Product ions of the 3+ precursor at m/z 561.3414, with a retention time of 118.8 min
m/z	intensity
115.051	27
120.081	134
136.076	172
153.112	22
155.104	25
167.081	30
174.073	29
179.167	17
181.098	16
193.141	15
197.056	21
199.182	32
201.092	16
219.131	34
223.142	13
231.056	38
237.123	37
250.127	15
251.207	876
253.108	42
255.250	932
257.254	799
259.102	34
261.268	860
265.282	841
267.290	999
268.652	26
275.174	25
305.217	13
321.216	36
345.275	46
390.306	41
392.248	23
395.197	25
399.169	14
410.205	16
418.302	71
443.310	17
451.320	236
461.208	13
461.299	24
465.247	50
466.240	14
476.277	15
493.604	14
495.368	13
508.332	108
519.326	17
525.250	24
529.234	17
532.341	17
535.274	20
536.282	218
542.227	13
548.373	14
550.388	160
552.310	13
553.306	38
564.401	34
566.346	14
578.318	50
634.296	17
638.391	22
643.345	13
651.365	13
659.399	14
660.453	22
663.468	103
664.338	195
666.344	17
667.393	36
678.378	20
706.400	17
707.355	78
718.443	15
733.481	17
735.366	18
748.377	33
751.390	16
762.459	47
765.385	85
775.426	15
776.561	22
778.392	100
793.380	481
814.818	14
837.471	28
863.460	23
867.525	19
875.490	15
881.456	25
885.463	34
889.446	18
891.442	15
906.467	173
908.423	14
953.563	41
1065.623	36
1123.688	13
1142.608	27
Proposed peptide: [+304.2071]-C[+57.0215]AQELLLVK[+304.2071] (99%)
Modifications: a TMTpro tag on the N-terminus, carbamidomethylation on C1 and a TMTpro tag on K9; Monoisotopic mass: 1681.0094 Da; Mass error: -4.1 ppm; Neutral mass: 1681.002 Da; Residues whose order the peaks leave open: none
Fragment ions: 451.32 = y1 +K[+304.2071], 550.39 = y2 +V, 663.47 = y3 +L, 776.56 = y4 +L, 465.25 = b1 +[+304.2071]-C[+57.0215], 536.28 = b2 +A, 664.34 = b3 +Q, 793.38 = b4 +E, 906.47 = b5 +L, 889.45 = b5-NH3, 765.39 = a4, 305.22 = cleaved tag

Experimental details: Species sampled: Cricetulus griseus. The sample: run type: fraction series; strain: CHO-K1 GS; material: cells; extract: tryptic peptides, high pH reversed-phase fraction; fraction: fraction 3. enzyme=trypsin. Instrument: timsTOF Pro.